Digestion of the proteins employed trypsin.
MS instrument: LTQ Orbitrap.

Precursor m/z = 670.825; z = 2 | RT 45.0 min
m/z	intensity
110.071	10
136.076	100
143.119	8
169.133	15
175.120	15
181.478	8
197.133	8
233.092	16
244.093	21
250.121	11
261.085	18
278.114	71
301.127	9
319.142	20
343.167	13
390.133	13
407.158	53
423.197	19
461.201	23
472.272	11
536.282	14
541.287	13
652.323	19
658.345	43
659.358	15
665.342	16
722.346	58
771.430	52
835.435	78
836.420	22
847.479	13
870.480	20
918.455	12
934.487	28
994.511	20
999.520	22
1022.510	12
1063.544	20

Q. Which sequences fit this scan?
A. YNEVIGELM[+15.9949]EK 99%

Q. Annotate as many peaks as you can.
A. Imm-Y at 136.076; int. NE at 244.093; a2+ at 250.121; b2-NH3+ at 261.085; b2+ at 278.114; int. NEV at 343.167; b3-NH3+ at 390.133; b3+ at 407.158; y3+ at 423.197; y4+ at 536.282; y6-CH4SO+ at 658.345; y6+ at 722.346; y7-CH4SO+ at 771.430; y7+ at 835.435; b8+ at 918.455; y8+ at 934.487; y9+ at 1063.544

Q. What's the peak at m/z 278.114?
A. m/z 278.114 is b2+: the first 2 residues (YN), charge 1+.

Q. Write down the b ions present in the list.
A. b2, b3 and b8.